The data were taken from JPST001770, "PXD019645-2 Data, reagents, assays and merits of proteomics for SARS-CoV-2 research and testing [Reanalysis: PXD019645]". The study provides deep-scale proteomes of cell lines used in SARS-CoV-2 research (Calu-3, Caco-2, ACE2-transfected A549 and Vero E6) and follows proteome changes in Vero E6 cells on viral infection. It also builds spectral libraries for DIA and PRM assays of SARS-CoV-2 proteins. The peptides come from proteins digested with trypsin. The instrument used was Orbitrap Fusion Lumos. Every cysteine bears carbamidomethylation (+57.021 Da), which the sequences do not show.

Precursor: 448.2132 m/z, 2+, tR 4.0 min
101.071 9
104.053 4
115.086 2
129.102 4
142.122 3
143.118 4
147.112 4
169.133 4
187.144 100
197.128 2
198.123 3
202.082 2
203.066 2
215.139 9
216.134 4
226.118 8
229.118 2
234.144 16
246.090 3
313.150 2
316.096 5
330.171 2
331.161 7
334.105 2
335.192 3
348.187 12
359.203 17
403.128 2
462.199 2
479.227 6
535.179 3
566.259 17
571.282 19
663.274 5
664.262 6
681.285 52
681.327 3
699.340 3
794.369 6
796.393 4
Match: TLDSMNSK, probability 99%
Monoisotopic mass: 894.4117 Da
Intensity explained: 75%
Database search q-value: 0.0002
Order not shown by the fragments: none
Assigned peaks:
  104.053 imm. M
  129.102 y1-H2O+
  147.112 y1+
  187.144 a2+
  197.128 b2-H2O+
  202.082 NS internal
  203.066 DS internal
  215.139 b2+
  216.134 y2-H2O+
  229.118 LD internal
  234.144 y2+
  246.090 MN internal
  316.096 DSM-H2O internal
  331.161 y3-NH3+
  334.105 DSM internal
  348.187 y3+
  462.199 y4-NH3+
  479.227 y4+
  566.259 y5+
  663.274 y6-H2O+
  664.262 y6-NH3+
  681.285 y6+
  794.369 y7+